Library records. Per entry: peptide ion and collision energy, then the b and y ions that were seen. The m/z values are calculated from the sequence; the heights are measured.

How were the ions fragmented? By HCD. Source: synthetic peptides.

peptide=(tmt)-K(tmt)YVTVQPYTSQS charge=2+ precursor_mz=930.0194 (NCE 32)
234.108 <7> y2
321.140 <3> y3
422.188 <5> y4
587.428 <14> b1
589.371 <100> b6^2
637.897 <4> b7^2
682.304 <22> y6
719.429 <23> b8^2
750.491 <12> b2
769.953 <14> b9^2
813.469 <7> b10^2
849.560 <14> b3
877.498 <9> b11^2
950.608 <18> b4
1049.676 <22> b5
1177.734 <55> b6

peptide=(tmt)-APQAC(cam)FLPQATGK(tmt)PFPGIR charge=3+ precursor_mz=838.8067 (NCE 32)
175.119 <24> y1
301.207 <88> b1
345.224 <2> y3
398.260 <2> b2
442.277 <15> y4
522.332 <3> y7^2
526.319 <13> b3
550.843 <6> y8^2
589.346 <2> y5
597.356 <21> b4
601.366 <10> y9^2
636.885 <8> y10^2
686.398 <34> y6
700.914 <3> y11^2
749.441 <100> y12^2
757.386 <35> b5
805.983 <18> y13^2
879.517 <8> y14^2
904.455 <43> b6
915.011 <26> b13^2
959.532 <11> y15^2
995.051 <16> y16^2
1017.539 <43> b7
1037.071 <9> b15^2
1043.656 <3> y7
1059.080 <4> y17^2
1100.678 <12> y8
1107.606 <73> y18^2
1114.109 <4> b17^2
1114.592 <4> b8
1170.651 <12> b18^2
1201.725 <12> y9
1242.650 <2> b9
1272.763 <11> y10
1313.687 <1> b10
1400.821 <5> y11
1497.874 <59> y12
1610.958 <4> y13
1758.026 <2> y14

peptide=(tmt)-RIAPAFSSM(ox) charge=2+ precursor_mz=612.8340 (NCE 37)
166.053 <100> y1
253.085 <59> y2
334.226 <21> b4^2
340.117 <10> y3
369.745 <57> b5^2
386.271 <32> b1
443.279 <68> b6^2
486.795 <75> b7^2
487.186 <3> y4
530.311 <30> b8^2
570.393 <26> b3
655.276 <4> y6
667.445 <5> b4
738.482 <49> b5
885.551 <26> b6
972.583 <13> b7
1059.615 <4> b8

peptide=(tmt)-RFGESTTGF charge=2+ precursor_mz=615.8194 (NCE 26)
166.086 <30> y1
223.108 <44> y2
324.155 <18> y3
360.206 <35> b4^2
386.271 <10> b1
403.722 <8> b5^2
454.245 <27> b6^2
504.769 <91> b7^2
512.235 <4> y5
533.280 <100> b8^2
719.404 <14> b4
806.436 <5> b5
845.368 <6> y8
907.484 <23> b6
1008.531 <23> b7
1065.553 <20> b8

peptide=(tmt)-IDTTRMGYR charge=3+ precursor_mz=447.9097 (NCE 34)
175.119 <59> y1
343.254 <7> b1
395.204 <15> y3
408.742 <7> b5^2
442.724 <100> y7^2
458.281 <56> b2
500.237 <7> y8^2
502.773 <15> b7^2
526.244 <26> y4
559.329 <11> b3
584.305 <15> b8^2